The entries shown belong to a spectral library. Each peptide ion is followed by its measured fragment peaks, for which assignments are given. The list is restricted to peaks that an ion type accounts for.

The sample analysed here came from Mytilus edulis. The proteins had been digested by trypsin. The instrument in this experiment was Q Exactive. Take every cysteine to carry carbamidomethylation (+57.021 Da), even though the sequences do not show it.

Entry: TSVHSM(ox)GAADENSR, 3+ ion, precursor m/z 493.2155
102.055 11 E immonium
104.053 10 M immonium
110.071 42 H immonium
115.086 3 internal-AA-CO
129.066 3 internal-GA
143.081 4 internal-AA
158.092 4 y(1)-NH3
159.076 3 internal-AD-CO
161.092 21 a(2)
171.076 5 b(2)-H2O
175.119 15 y(1)
187.072 7 internal-AD
189.087 11 b(2)
217.082 4 internal-DE-CO
225.097 10 internal-HS
237.134 22 internal-VH
245.076 8 internal-DE
245.125 4 y(2)-NH3
262.150 11 y(2)
306.155 4 internal-SVH-H2O
324.167 12 internal-SVH
349.650 10 b(7)-H2O 2+
358.653 3 b(7) 2+
359.162 13 y(3)-NH3
376.194 30 y(3)
394.171 3 b(8) 2+
397.219 3 a(4)
425.214 9 b(4)
487.228 15 y(4)-H2O
488.215 5 y(4)-NH3
505.237 68 y(4)
512.245 8 b(5)
563.745 8 y(11)-CH4SO 2+
595.744 13 y(11) 2+
602.250 5 y(5)-H2O
603.240 4 y(5)-NH3
620.263 93 y(5)
641.272 4 b(6)-H2O
643.251 4 b(13)-H2O 2+
652.305 3 b(7)-CH4SO
673.293 4 y(6)-H2O
674.279 3 y(6)-NH3
688.306 3 a(7)
688.798 3 y(13) 2+
689.296 4 y(13) 2+ M+1
691.300 100 y(6)
698.292 10 b(7)-H2O
716.303 31 b(7)
759.347 8 a(8)
762.341 4 y(7)
787.342 15 b(8)
819.356 20 y(8)
858.368 3 b(9)
902.394 10 y(9)-CH4SO
989.429 24 y(10)-CH4SO
1053.426 8 y(10)
Estimated probability: 99%

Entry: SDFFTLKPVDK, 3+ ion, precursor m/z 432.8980
120.080 100 F immonium
129.102 37 y(1)-H2O
130.086 10 y(1)-NH3
147.112 12 y(1)
169.133 5 internal-PV-CO
175.071 12 a(2)
187.143 7 internal-TL-CO
197.127 4 internal-PV
203.066 10 b(2)
215.138 2 internal-TL
221.127 4 internal-FT-CO
231.112 2 internal-FT-H2O
235.107 18 internal-DF-CO
242.187 3 internal-LK
244.128 2 y(2)-H2O
249.122 2 internal-FT
262.139 16 y(2)
263.101 5 internal-DF
267.148 18 internal-FF-CO
295.143 7 internal-FF
312.151 7 internal-PVD
325.222 2 internal-KPV
361.206 4 y(3)
378.179 5 internal-FFT-H2O
396.190 3 internal-FFT
400.744 4 y(7) 2+
440.245 6 y(4)-H2O
458.259 44 y(4)
465.271 1 y(8)-H2O 2+
474.279 5 y(8) 2+
547.808 1 y(9) 2+
568.342 2 y(5)-H2O
586.353 8 y(5)
699.434 10 y(6)
800.485 11 y(7)
947.539 4 y(8)
Estimated probability: 99%

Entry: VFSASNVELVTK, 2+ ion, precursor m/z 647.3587
102.055 10 E immonium
120.080 100 F immonium
129.102 56 y(1)-H2O
130.086 27 y(1)-NH3
147.112 29 y(1)
219.148 49 a(2)
247.144 18 b(2)
248.159 13 y(2)
336.202 4 y(6)-NH3 2+
347.228 4 y(3)
460.310 9 y(4)
589.345 9 y(5)
889.498 15 y(8)
960.523 10 y(9)
1047.566 30 y(10)
Estimated probability: 99%

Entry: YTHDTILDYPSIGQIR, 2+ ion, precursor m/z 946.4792
136.075 16 Y immonium
173.128 4 internal-SI-CO
175.118 16 y(1)
185.092 5 internal-PS
201.123 5 internal-SI
239.114 8 internal-TH
253.092 39 internal-HD
336.127 6 internal-THD-H2O
354.139 20 internal-THD
384.165 15 b(3)-H2O
402.174 18 b(3)
473.280 14 y(4)
517.200 23 b(4)
600.239 21 b(5)-H2O
618.246 16 b(5)
703.336 5 a(6)
713.322 17 b(6)-H2O
731.332 8 b(6)
770.450 61 y(7)
814.427 6 y(14) 2+
826.400 5 b(7)-H2O
916.479 6 y(8)-NH3
933.511 100 y(8)
959.434 7 b(8)
1048.537 45 y(9)
1161.625 68 y(10)
1274.711 26 y(11)
1375.747 28 y(12)
1376.753 40 y(12) M+1
1490.778 41 y(13)
Estimated probability: 99%

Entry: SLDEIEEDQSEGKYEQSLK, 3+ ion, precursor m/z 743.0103
173.128 100 a(2)
198.087 3 internal-QS-H2O
199.070 3 internal-SE-H2O
201.123 28 b(2)
215.138 12 internal-EI-CO
216.098 4 internal-QS
217.081 13 internal-SE
227.066 6 internal-DE-H2O
229.117 7 internal-LD
241.081 3 internal-EE-H2O
243.133 8 internal-EI
244.092 8 internal-DQ
245.076 36 internal-DE
259.092 3 internal-EE
260.196 6 y(2)
316.150 24 b(3)
347.227 7 y(3)
356.107 9 internal-EED-H2O
358.161 13 internal-LDE
373.132 3 internal-EDQ
374.118 3 internal-EED
417.197 3 a(4)
427.181 3 b(4)-H2O
445.191 12 b(4)
475.287 8 y(4)
487.201 10 internal-DEIE
584.794 3 y(10) 2+
604.326 9 y(5)
639.817 3 y(11)-H2O 2+
640.306 8 y(11)-NH3 2+
648.820 7 y(11) 2+
706.336 10 y(12) 2+
761.852 7 y(13)-H2O 2+
767.390 24 y(6)
770.860 12 y(13) 2+
826.368 15 y(14)-H2O 2+
835.375 30 y(14) 2+
891.924 14 y(15) 2+
947.438 7 y(16)-H2O 2+
952.503 33 y(8)
956.433 7 y(16) 2+
1013.951 20 y(17) 2+
1064.526 2 y(9)-NH3
1081.546 15 y(9)
1168.583 33 y(10)
1278.625 6 y(11)-H2O
1279.609 11 y(11)-NH3
1296.636 7 y(11)
1411.665 13 y(12)
1523.670 3 y(13)-NH3
1540.700 11 y(13)
1669.744 7 y(14)
Estimated probability: 99%

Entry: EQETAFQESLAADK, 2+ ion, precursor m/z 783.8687
120.081 16 F immonium
129.102 100 y(1)-H2O
130.085 7 y(1)-NH3
147.112 34 y(1)
230.115 14 a(2)
240.097 90 b(2)-H2O
241.080 13 b(2)-NH3
258.108 36 b(2)
262.138 14 y(2)
333.177 11 y(3)
369.140 16 b(3)-H2O
404.213 39 y(4)
470.187 10 b(4)-H2O
604.324 40 y(6)
733.371 18 y(7)
861.419 18 y(8)
1008.495 55 y(9)
1079.527 20 y(10)
1180.592 28 y(11)
Estimated probability: 99%